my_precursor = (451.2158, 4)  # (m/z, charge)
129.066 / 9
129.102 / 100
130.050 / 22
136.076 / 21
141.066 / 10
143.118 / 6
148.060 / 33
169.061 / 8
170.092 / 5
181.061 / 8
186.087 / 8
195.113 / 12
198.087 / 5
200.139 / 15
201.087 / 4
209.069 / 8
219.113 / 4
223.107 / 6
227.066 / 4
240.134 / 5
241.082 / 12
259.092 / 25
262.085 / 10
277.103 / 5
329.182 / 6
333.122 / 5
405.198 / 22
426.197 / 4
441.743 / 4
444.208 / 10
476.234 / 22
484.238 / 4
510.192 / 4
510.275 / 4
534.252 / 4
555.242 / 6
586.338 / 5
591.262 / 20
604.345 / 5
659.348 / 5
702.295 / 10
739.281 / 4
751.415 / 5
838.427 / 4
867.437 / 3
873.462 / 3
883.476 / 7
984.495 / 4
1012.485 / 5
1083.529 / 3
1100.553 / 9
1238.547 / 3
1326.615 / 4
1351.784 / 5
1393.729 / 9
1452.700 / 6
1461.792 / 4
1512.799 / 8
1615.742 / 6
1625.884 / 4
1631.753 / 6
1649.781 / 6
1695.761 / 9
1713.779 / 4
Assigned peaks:
148.060 → y1
277.103 → y2
405.198 → y3
476.234 → y4
591.262 → y5
186.087 → b2
333.122 → b3
1083.529 → b9
1326.615 → b11
130.050 → y1-H2O
259.092 → y2-H2O
702.295 → y6-NH3
1452.700 → y12-NH3
1713.779 → y14-NH3
169.061 → b2-NH3
329.182 → int. AKE
444.208 → int. DAKE
First choice: ANM(+15.99)FKKFAEQDAKEE
How sure: almost certain
Chemical formula: C78H120N20O27S | Calculated monoisotopic mass: 1800.8353 Da | Precursor mass error: -0.6 ppm | Intensity explained: 35% | Cleavages seen: 8 of 14 | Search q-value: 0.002 | Termini: one end was not made by the enzyme | Order taken from the database: A1-N2, F4-E9

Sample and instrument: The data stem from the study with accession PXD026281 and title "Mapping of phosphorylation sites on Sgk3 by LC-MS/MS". Sample: Homo sapiens. The study maps phosphorylation sites on recombinant human Sgk3 kinase purified from two expression hosts, insect Sf9 cells and human HEK 293T cells, to check stimulation loop, turn motif and hydrophobic motif phosphorylation. Each purified protein was digested with GluC and analysed by LC-MS/MS. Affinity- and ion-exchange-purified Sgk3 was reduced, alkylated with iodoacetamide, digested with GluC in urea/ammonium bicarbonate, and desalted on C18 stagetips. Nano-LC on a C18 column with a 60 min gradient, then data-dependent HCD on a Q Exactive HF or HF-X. Conditions of this sample: strain: HEK 293T cells (expression host); material: purified recombinant Sgk3 protein; extract: GluC digest. The proteins were cleaved with Glu-C. Fragment peaks have been charge-reduced to 1+ wherever their charge could be determined.